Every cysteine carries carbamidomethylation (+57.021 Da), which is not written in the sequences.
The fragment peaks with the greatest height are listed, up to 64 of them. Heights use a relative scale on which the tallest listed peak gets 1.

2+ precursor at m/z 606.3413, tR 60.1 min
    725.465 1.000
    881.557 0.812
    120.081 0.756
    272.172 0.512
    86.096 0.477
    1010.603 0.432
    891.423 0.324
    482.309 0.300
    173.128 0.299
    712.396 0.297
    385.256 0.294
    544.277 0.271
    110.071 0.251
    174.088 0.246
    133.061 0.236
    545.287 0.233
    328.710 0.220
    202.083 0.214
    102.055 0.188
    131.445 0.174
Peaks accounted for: 272.172 y2, 385.256 y3, 725.465 y6, 881.557 y8, 1010.603 y9, 202.083 b2, 174.088 a2, 86.096 Imm-L/I, 102.055 Imm-E
Suggested sequence: NSEGVQVLLPR
Match probability: 99%
Alternatives: -
Calculated mass: 1210.6670 Da
Mass error: +0.9 ppm
Share of listed intensity explained: 55%
Protein: Transmembrane protein (TGME49_232120, S8GK54)
Species: Toxoplasma gondii
Order not fixed by the main ion series: N1-S2, G4-V5, Q6-L8, P10-R11

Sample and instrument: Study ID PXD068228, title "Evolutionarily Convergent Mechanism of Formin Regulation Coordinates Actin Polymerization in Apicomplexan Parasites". Organism: Toxoplasma gondii ME49. Sample details: strain: ME49; extract: in-gel tryptic digest. Proteolysis: trypsin. Which instrument? Orbitrap Eclipse.